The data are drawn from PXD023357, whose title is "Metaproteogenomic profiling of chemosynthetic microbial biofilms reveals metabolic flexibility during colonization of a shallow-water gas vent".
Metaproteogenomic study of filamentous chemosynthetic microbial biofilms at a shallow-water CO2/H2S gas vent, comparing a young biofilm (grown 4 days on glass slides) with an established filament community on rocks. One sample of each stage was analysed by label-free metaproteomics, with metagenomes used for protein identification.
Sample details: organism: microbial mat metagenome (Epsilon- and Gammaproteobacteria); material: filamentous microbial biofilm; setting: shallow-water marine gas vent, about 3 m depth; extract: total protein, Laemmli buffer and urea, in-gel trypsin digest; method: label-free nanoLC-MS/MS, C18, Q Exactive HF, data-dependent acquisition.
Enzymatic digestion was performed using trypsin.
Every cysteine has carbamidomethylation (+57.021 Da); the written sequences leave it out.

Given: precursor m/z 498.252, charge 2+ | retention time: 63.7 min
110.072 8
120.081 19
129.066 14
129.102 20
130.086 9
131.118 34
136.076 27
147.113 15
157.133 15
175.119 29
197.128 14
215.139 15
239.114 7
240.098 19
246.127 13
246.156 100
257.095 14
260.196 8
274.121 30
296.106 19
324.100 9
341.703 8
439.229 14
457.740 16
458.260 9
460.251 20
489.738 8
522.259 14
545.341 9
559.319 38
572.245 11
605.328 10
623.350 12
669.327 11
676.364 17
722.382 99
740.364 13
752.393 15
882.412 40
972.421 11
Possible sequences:
#1 ICYVVDAR	confident
Intensity explained: 53%
Observed mass: 994.489 Da
Order not fixed by the main ion series: V5-D6
Peak assignments: 136.076 -> imm Y, 175.119 -> y1, 246.127 -> a2, 246.156 -> y2, 274.121 -> b2, 296.106 -> internal-CY-CO, 324.100 -> internal-CY, 460.251 -> y4, 489.738 -> precursor-NH3 2+, 559.319 -> y5, 722.382 -> y6, 882.412 -> y7